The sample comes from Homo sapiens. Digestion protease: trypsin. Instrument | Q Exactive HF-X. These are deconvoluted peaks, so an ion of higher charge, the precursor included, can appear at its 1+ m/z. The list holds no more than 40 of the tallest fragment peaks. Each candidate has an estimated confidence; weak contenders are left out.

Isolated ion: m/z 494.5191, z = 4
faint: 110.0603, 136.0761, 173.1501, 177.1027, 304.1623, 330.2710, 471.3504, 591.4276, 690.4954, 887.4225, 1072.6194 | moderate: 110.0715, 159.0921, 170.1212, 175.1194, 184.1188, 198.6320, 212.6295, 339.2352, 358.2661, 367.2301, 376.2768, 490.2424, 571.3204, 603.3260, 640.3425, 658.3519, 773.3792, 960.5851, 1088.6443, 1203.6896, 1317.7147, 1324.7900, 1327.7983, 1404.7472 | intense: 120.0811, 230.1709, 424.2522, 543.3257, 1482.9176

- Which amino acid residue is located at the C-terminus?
  Arginine (R)

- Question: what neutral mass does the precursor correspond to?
  M = (m/z − 1.00728) × 4 = 1974.047 Da.

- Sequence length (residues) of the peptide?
  Its length is 12 residues.

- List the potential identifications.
  (tmt)-HGFSDNQK(tmt)LWER
Chance of being right: 99%

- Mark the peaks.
  immonium H	110.07
immonium F	120.08
immonium W	159.09
y1	175.12
b1²⁺	184.12
b2²⁺	212.63
whole tag	230.17
y2	304.16
a1	339.24
b1	367.23
b2	424.25
internal K(tmt)L	471.35
y3	490.24
a3	543.33
b3	571.32
y4	603.33
b4-H2O	640.34
b4	658.35
b5	773.38
b6	887.42
y5	960.59
y6	1088.64
y8	1317.71
y9	1404.75